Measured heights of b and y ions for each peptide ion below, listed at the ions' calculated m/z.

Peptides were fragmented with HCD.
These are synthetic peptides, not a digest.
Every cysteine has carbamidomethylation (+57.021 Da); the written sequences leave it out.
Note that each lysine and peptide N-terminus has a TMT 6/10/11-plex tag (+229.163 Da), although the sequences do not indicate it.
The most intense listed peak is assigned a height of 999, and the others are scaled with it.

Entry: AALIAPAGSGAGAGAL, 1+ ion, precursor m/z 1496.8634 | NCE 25
301.207 30 b1
372.244 70 b2
485.328 200 b3
516.278 20 y7
598.413 480 b4
660.331 30 y9
669.450 999 b5
766.502 30 b6
828.421 599 y11
837.540 170 b7
894.561 80 b8
899.458 270 y12
981.593 120 b9
1012.542 30 y13
1038.615 50 b10
1109.652 150 b11
1125.626 10 y14
1166.673 60 b12
1196.663 20 y15
1237.710 150 b13
1294.732 60 b14
1365.769 140 b15

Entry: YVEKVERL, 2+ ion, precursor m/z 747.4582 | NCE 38
288.203 872 y2
393.234 999 b1
417.246 170 y3
437.290 330 y5 2+
489.805 191 b4 2+
492.302 319 b2
516.314 138 y4
539.339 213 b5 2+
603.860 563 b6 2+
621.345 531 b3
681.911 914 b7 2+
873.572 478 y5
978.602 159 b4
1002.615 351 y6
1077.671 138 b5
1101.683 553 y7
1206.714 446 b6

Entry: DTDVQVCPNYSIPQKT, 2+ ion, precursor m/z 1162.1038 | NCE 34
345.197 220 b1
446.245 30 b2
477.323 110 y2
561.272 480 b3
605.382 30 y3
660.340 190 b4
702.435 999 y4
788.399 380 b5
815.519 70 y5
887.467 220 b6
902.551 50 y6
1047.498 190 b7
1065.614 30 y7
1102.575 30 b15 2+
1144.551 60 b8
1258.594 30 b9
1276.710 70 y9
1421.657 20 b10
1436.740 40 y10
1508.689 30 b11
1535.809 10 y11
1621.773 30 b12

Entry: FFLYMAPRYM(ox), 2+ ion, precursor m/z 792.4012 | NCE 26
166.053 110 y1
329.117 230 y2
377.239 939 b1
524.307 759 b2
582.270 380 y4
628.347 629 b8 2+
637.391 999 b3
653.308 400 y5
709.878 699 b9 2+
784.348 400 y6
800.454 460 b4
931.495 360 b5
947.411 460 y7
1002.532 899 b6
1060.495 410 y8
1207.564 380 y9

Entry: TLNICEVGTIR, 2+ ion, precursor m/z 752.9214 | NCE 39
175.119 999 y1
288.203 150 y2
331.218 869 b1
389.251 60 y3
444.302 390 b2
446.272 180 y4
545.341 589 y5
558.345 759 b3
671.429 470 b4
674.383 110 y6
831.460 260 b5
834.414 260 y7
947.498 180 y8
960.502 500 b6
1059.571 160 b7
1061.541 290 y9
1116.592 120 b8
1174.625 340 y10
1217.640 100 b9

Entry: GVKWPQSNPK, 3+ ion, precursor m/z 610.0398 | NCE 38
237.168 49 y2 2+
287.192 62 b1
372.263 296 b3 2+
376.276 617 y1
386.260 160 b2
450.261 123 y6 2+
465.302 579 b4 2+
473.328 999 y2
513.829 62 b5 2+
577.858 579 b6 2+
587.371 271 y3
621.374 247 b7 2+
674.403 395 y4
678.395 407 b8 2+
721.930 86 y8 2+
743.518 123 b3
771.464 62 y9 2+
802.462 136 y5
899.515 407 y6
929.597 123 b4
1085.594 111 y7
1355.784 74 b8

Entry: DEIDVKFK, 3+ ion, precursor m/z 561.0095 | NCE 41
345.197 450 b1
376.276 589 y1
440.805 110 y3 2+
474.240 490 b2
490.339 909 y4 2+
523.344 460 y2
547.852 90 y5 2+
579.842 150 b6 2+
587.324 170 b3
604.394 130 y6 2+
653.376 90 b7 2+
668.916 200 y7 2+
702.351 999 b4
801.419 200 b5
880.602 60 y3

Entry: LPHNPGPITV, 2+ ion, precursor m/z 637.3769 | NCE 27
219.134 110 y2
343.254 180 b1
394.734 70 b5 2+
423.245 430 b6 2+
429.271 200 y4
440.307 20 b2
471.772 70 b7 2+
486.292 30 y5
528.314 979 b8 2+
577.366 300 b3
578.837 519 b9 2+
583.345 869 y6
691.409 999 b4
697.388 90 y7
788.462 20 b5
845.483 180 b6
931.500 50 y9
1055.620 40 b8

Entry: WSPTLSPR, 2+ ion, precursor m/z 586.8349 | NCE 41
175.119 607 y1
272.172 519 y2
359.204 190 y3
416.250 784 b1
472.288 152 y4
503.282 999 b2
573.336 63 y5
600.334 38 b3
670.388 619 y6
701.382 974 b4
757.420 759 y7
814.466 443 b5
901.498 266 b6

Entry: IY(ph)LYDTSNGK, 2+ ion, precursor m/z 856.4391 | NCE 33
343.254 599 b1
376.276 220 y1
433.297 370 y2
547.340 210 y3
586.284 300 b2
634.372 240 y4
699.368 320 b3
735.420 999 y5
850.447 380 y6
862.431 260 b4
977.458 899 b5
1013.510 350 y7
1078.506 60 b6
1126.594 210 y8
1279.581 100 b8
1336.602 80 b9
1369.624 280 y9